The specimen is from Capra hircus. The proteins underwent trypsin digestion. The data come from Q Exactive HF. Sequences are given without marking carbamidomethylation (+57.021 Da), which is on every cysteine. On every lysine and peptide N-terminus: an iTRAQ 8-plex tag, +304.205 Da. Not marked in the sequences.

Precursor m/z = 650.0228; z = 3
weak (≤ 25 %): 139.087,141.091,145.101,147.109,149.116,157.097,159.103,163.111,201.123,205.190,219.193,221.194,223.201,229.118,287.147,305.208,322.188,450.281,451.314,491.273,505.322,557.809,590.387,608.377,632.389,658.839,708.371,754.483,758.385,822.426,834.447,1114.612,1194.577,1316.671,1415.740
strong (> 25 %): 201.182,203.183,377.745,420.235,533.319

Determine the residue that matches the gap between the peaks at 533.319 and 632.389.
The distance between the peaks is 99.070, which fits the residue mass of valine (V), 99.068.

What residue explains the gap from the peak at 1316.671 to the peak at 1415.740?
The gap is 99.069, which matches valine (V), residue mass 99.068.

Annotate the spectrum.
cleaved tag 305.208, y3++ 377.745, b1 420.235, y1 451.314, a2 505.322, b2 533.319, y7++ 557.809, y2-NH3 590.387, b3 632.389, y9++ 658.839, y10++ 708.371, y3 754.483, b5 834.447, y7 1114.612, b9 1194.577, y9 1316.671, y10 1415.740

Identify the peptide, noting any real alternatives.
DIVSDTSGDFRK
Confidence in the match: 99%

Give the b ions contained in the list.
b1, b2, b3, b5 and b9.

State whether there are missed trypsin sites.
Number missed: 1, directly after R11.

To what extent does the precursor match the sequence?
Calc. m/z 650.0247, error -2.9 ppm.

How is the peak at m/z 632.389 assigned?
Assignment for m/z 632.389: b3, i.e. the first 3 residues (DIV), charge 1+.